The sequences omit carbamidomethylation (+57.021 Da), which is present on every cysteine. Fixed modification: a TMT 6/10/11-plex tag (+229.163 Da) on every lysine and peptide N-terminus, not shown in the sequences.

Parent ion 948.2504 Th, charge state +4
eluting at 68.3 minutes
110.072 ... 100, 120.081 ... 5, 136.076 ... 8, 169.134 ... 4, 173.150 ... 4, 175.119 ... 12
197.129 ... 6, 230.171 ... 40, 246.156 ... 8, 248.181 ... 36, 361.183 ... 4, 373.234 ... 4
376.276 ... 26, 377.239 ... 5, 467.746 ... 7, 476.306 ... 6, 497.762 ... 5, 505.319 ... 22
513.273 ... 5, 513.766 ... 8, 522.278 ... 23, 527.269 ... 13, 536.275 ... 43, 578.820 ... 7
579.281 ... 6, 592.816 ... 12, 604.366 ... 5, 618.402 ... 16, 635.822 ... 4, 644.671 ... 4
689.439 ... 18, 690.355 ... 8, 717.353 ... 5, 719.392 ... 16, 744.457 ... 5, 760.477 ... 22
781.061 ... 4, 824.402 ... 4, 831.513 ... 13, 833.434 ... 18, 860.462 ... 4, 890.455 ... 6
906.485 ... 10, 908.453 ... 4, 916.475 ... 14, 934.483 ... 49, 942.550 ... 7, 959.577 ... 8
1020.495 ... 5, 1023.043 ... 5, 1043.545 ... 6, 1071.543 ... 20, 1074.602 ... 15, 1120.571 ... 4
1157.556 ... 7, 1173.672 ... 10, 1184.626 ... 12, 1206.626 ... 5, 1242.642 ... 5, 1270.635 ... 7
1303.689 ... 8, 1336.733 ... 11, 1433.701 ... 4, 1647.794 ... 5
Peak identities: 376.28 y1 +K, 505.32 y2 +E, 618.40 y3 +I, 689.44 y4 +A, 760.48 y5 +A, 831.51 y6 +A, 959.58 y7 +Q, 1074.60 y8 +D, 1173.67 y9 +V, 1336.73 y10 +Y, 1120.57 y18^2+, 1303.69 y22^2+, 377.24 b1 +F, 476.31 b2 +V, 604.37 b3 +Q, 719.39 b4 +D, 833.43 b5 +N, 934.48 b6 +T, 1071.54 b7 +H, 536.28 b7^2+, 1184.63 b8 +I, 592.82 b8^2+, 781.06 b19^3+, 942.55 y7-NH3, 578.82 y9-NH3^2+, 916.48 b6-H2O, 527.27 b7-H2O^2+, 906.49 a6, 1043.55 a7, 169.13 PV-CO internal, 197.13 PV internal, 110.07 imm. H, 120.08 imm. F, 136.08 imm. Y, 230.17 cleaved tag
Match: FVQDNTHIPVLGHADGICHLYVDQAAAIEK
Match probability: 0.99
Modified residues: only the fixed ones; Mass error: +0.3 ppm; Explained intensity: 74%; Bonds covered: 20 of 29; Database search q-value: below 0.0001; Source protein: Gamma-glutamyl phosphate reductase (proA, Q31KX4); Species: Synechococcus elongatus; Residues the ladder does not order: P9-G12, H13-H19

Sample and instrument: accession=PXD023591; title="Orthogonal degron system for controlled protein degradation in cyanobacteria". The analysed material came from Synechococcus elongatus PCC 7942 = FACHB-805. Sample details: strain: PCC 7942; method: TMT labelling, nanoLC-MS/MS Q Exactive HF-X, HCD DDA; mixed conditions: uninduced, 2 h induced, 4 h induced degron system (3 replicates each). The peptides come from proteins digested with trypsin.